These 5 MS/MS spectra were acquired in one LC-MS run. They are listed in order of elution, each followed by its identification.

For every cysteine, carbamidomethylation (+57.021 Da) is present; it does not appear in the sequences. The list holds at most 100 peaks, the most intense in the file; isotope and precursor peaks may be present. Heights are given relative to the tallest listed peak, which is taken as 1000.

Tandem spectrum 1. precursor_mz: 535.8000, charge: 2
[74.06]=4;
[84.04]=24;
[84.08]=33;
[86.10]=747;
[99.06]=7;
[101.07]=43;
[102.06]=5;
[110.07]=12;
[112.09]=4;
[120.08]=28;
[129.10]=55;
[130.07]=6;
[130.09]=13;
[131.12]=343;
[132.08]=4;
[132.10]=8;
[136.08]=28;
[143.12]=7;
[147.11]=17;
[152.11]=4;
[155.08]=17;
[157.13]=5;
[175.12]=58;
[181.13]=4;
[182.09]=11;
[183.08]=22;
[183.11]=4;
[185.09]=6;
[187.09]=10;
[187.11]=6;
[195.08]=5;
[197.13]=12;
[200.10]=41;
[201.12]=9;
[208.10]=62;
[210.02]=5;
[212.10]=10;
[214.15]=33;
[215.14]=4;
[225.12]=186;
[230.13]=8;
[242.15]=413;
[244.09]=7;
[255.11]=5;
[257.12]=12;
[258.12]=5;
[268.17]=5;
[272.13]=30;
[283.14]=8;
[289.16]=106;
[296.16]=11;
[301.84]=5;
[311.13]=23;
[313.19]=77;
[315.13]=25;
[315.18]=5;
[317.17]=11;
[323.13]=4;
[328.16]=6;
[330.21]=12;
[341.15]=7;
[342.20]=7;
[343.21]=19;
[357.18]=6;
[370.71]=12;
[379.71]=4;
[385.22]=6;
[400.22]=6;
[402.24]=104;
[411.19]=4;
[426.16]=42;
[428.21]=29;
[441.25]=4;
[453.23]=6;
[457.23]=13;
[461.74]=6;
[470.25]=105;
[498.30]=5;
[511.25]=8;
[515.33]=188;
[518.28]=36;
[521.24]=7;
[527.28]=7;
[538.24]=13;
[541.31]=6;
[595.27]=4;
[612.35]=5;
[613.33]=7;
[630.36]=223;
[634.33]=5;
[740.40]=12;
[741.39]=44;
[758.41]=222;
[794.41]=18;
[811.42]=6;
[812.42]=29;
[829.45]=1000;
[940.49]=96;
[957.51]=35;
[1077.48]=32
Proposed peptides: {"LQAQDLINR": 0.99}
Modifications: none | Calculated mass: 1069.5880 Da | Mass error: -2.4 ppm | Matched intensity: 78% | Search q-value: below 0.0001 | Neutral mass: 1069.585 Da | Residues whose order the peaks leave open: none
Matched peaks: 84.04 = Q-17 immonium, 86.10 = L/I immonium, 101.07 = Q immonium, 112.09 = R-17 immonium, 175.12 = y1, 200.10 = int(QA), 214.15 = a2, 225.12 = b2-17, 242.15 = b2, 244.09 = int(QD), 272.13 = y2-17, 289.16 = y2, 296.16 = b3-17, 313.19 = b3, 315.13 = int(AQD), 328.16 = int(QAQ), 342.20 = int(DLI), 357.18 = int(QDL), 370.71 = y6-18^2, 379.71 = y6^2, 385.22 = y3-17, 402.24 = y3, 428.21 = int(AQDL), 441.25 = b4, 470.25 = y8-18^2, 498.30 = y4-17, 515.33 = y4, 527.28 = prec-17^2, 612.35 = y5-18, 613.33 = y5-17, 630.36 = y5, 740.40 = y6-18, 741.39 = y6-17, 758.41 = y6, 812.42 = y7-17, 829.45 = y7, 940.49 = y8-17, 957.51 = y8

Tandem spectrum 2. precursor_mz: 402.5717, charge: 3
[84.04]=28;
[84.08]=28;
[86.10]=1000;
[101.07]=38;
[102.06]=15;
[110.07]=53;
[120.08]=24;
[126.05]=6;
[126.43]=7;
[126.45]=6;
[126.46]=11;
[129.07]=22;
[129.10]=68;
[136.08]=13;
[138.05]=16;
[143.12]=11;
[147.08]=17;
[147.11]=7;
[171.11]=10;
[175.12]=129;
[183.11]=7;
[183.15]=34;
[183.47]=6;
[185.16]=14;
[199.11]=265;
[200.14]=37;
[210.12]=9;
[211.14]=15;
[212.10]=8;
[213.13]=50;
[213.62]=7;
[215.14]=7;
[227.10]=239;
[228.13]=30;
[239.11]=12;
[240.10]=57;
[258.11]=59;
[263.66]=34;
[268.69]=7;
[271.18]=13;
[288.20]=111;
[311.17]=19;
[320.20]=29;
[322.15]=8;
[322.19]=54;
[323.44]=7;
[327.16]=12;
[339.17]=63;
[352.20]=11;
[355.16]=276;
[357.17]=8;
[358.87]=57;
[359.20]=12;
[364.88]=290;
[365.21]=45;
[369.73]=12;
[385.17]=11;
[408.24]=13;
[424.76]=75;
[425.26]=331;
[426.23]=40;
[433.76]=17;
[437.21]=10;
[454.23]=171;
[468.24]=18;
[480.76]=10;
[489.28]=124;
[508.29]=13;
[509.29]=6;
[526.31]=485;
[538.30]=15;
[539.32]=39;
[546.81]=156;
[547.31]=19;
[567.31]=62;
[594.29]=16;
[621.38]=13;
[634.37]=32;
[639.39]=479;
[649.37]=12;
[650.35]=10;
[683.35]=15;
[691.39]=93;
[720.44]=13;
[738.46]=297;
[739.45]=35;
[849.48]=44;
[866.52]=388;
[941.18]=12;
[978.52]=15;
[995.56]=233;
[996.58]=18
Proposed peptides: {"IPEQVLTHLR": 0.99}
Modifications: none | Calculated mass: 1204.6928 Da | Mass error: +0.4 ppm | Matched intensity: 86% | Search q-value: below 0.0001 | Neutral mass: 1204.693 Da | Residues whose order the peaks leave open: none
Matched peaks: 84.04 = E-18 immonium, 86.10 = L/I immonium, 101.07 = Q immonium, 102.06 = E immonium, 110.07 = H immonium, 175.12 = y1, 183.15 = a2, 199.11 = int(PE-28), 200.14 = int(QV-28), 211.14 = b2, 213.13 = y3^2, 215.14 = int(LT), 227.10 = int(PE), 228.13 = int(QV), 239.11 = int(TH), 240.10 = int(EQ-18), 258.11 = int(EQ), 263.66 = y4^2, 271.18 = y2-17, 288.20 = y2, 320.20 = y5^2, 352.20 = int(LTH), 355.16 = int(PEQ), 364.88 = y9^3, 365.21 = y9^3 iso1, 369.73 = y6^2, 408.24 = y3-17, 424.76 = y7-18^2, 425.26 = y3, 433.76 = y7^2, 454.23 = int(PEQV), 468.24 = b4, 489.28 = y8-18^2, 508.29 = y4-18, 526.31 = y4, 538.30 = y9-17^2, 539.32 = a5, 546.81 = y9^2, 567.31 = b5, 621.38 = y5-18, 639.39 = y5, 738.46 = y6, 866.52 = y7, 995.56 = y8

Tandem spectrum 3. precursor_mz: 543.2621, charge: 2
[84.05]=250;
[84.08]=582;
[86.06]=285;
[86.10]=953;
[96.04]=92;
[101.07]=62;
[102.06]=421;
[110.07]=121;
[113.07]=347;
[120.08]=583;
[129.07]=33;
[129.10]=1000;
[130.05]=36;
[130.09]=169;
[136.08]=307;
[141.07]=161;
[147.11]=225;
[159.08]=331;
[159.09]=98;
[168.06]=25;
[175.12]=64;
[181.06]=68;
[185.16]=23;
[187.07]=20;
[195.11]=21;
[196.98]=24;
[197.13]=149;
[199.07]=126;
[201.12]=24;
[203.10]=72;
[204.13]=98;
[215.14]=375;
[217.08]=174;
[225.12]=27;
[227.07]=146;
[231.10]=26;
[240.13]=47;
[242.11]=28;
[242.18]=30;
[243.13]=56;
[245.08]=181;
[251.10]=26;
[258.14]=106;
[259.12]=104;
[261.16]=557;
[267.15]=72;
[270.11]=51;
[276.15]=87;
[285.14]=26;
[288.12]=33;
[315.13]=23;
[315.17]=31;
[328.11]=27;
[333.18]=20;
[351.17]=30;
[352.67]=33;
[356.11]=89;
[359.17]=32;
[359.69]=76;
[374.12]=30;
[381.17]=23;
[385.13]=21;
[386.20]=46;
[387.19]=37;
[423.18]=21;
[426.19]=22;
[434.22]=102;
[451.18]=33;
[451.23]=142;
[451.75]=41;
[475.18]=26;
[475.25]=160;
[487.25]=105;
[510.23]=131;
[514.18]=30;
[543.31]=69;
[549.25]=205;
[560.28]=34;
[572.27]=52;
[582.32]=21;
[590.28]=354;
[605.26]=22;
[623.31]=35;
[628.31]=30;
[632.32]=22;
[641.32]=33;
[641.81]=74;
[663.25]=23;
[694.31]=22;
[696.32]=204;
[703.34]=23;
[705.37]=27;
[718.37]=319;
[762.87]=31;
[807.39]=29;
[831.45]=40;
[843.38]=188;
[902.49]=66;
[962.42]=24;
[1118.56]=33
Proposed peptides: {"EIFFDTEGK": 0.99}
Modifications: none | Calculated mass: 1084.5077 Da | Mass error: +1.8 ppm | Matched intensity: 46% | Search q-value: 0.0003 | Neutral mass: 1084.510 Da | Residues whose order the peaks leave open: E1-I2
Matched peaks: 84.05 = E-18 immonium, 84.08 = K-17 immonium, 86.10 = L/I immonium, 102.06 = a1, 120.08 = F immonium, 129.10 = y1-18, 130.09 = y1-17, 147.11 = y1, 204.13 = y2, 215.14 = a2, 225.12 = b2-18, 243.13 = b2, 270.11 = int(TEG-18), 288.12 = int(TEG), 315.17 = y3-18, 333.18 = y3, 434.22 = y4, 549.25 = y5, 696.32 = y6, 843.38 = y7

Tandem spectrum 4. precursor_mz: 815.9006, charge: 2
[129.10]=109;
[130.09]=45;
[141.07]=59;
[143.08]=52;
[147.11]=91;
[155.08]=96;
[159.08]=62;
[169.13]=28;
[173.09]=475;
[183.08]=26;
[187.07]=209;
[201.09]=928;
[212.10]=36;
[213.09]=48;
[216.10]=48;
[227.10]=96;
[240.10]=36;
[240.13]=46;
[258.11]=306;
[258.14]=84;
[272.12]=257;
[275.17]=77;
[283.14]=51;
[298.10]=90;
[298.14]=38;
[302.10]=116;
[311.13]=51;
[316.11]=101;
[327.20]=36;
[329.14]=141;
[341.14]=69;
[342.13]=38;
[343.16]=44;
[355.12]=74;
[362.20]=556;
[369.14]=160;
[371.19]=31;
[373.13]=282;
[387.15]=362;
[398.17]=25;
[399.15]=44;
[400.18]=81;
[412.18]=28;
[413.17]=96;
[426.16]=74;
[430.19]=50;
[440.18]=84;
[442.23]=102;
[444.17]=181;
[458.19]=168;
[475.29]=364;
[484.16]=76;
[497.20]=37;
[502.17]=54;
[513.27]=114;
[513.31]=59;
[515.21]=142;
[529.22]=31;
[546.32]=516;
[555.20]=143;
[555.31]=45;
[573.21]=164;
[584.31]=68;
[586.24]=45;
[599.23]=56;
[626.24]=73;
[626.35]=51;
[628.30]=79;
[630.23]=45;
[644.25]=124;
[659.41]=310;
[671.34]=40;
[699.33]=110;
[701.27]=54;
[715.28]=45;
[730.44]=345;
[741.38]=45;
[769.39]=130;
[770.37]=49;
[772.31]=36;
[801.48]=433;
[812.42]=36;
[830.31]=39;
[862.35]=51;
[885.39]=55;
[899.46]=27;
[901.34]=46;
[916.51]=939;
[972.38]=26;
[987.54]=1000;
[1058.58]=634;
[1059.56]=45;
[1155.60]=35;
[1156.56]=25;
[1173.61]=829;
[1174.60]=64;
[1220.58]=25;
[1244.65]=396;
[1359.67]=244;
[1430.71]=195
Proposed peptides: {"AEADADAADAALALSQK": 0.99}
Modifications: none | Calculated mass: 1629.7846 Da | Mass error: +1.3 ppm | Matched intensity: 80% | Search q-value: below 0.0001 | Neutral mass: 1629.787 Da | Residues whose order the peaks leave open: A1-E2
Matched peaks: 129.10 = y1-18, 130.09 = y1-17, 143.08 = int(AA), 147.11 = y1, 159.08 = int(AD-28), 173.09 = a2, 183.08 = b2-18, 187.07 = int(AD), 201.09 = b2, 216.10 = int(SQ), 258.11 = int(ADA), 258.14 = y2-17, 272.12 = b3, 275.17 = y2, 298.10 = int(EAD-18), 302.10 = int(DAD), 316.11 = int(EAD), 327.20 = int(AALA), 329.14 = int(ADAA), 362.20 = y3, 369.14 = b4-18, 371.19 = int(DAAL), 373.13 = int(ADAD), 387.15 = b4, 430.19 = a5, 440.18 = b5-18, 458.19 = b5, 475.29 = y4, 546.32 = y5, 555.20 = b6-18, 573.21 = b6, 626.24 = b7-18, 644.25 = b7, 659.41 = y6, 671.34 = y14-18^2, 715.28 = b8, 730.44 = y7, 801.48 = y8, 830.31 = b9, 901.34 = b10, 916.51 = y9, 972.38 = b11, 987.54 = y10, 1058.58 = y11, 1155.60 = y12-18, 1173.61 = y12, 1174.60 = y12 iso1, 1244.65 = y13, 1359.67 = y14, 1430.71 = y15

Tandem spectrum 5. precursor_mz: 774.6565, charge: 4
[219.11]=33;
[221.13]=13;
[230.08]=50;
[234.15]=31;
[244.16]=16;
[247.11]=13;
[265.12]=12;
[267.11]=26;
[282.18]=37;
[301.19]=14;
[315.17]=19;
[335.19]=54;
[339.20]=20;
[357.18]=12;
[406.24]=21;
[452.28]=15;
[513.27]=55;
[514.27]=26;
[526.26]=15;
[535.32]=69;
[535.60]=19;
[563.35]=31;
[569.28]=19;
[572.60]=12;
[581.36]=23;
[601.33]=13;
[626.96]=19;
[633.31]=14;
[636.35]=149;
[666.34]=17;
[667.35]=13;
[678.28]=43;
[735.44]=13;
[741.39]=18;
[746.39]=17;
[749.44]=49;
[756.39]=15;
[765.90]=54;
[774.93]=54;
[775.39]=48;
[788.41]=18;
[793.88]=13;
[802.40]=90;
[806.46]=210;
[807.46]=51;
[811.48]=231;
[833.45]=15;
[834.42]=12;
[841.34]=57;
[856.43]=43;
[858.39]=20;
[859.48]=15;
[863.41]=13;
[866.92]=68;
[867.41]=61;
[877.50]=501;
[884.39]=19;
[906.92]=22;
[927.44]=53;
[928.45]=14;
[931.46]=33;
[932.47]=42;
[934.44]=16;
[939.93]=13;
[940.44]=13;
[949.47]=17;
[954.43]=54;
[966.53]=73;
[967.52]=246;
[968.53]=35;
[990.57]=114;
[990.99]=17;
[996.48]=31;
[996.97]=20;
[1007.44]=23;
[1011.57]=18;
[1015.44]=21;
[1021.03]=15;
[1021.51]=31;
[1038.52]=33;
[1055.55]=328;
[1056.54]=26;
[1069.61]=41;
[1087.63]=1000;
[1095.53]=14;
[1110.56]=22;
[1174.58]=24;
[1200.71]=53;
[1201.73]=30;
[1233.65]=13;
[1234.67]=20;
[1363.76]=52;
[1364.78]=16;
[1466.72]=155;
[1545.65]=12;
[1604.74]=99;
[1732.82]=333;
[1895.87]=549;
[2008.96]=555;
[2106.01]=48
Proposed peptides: {"KADEIIRNDPEANHEYLPIAGLTSLTSK": 0.99}
Modifications: none | Calculated mass: 3094.5935 Da | Mass error: +1.1 ppm | Matched intensity: 68% | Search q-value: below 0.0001 | Neutral mass: 3094.597 Da | Residues whose order the peaks leave open: K1-D3, E4-D9, P10-N13, S24-L25, S27-K28
Matched peaks: 234.15 = y2, 282.18 = int(PIA), 315.17 = b3, 335.19 = y3, 339.20 = int(PIAG), 452.28 = int(PIAGL), 535.32 = y5, 636.35 = y6, 678.28 = int(PEANHE), 749.44 = y7, 793.88 = b14-17^2, 802.40 = b14^2, 806.46 = y8, 858.39 = b15-17^2, 859.48 = y9-18, 866.92 = b15^2, 877.50 = y9, 939.93 = b16-17^2, 990.57 = y10, 996.48 = b17-17^2, 1021.03 = y19^2, 1038.52 = b9-17, 1055.55 = b9, 1069.61 = y11-18, 1087.63 = y11, 1200.71 = y12, 1201.73 = y12 iso1, 1363.76 = y13, 1466.72 = b13, 1732.82 = b15, 1895.87 = b16, 2008.96 = b17, 2106.01 = b18

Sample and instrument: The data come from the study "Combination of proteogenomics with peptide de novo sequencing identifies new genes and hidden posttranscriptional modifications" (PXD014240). The material is from Sordaria macrospora. The sample: strain: R19027 (wild type); genotype: wild type; genome: PRJNA391581; material: mycelium; time: 7 days; medium: BMM liquid medium; method: trypsin digestion, pH 8. Enzyme used for proteolysis: trypsin.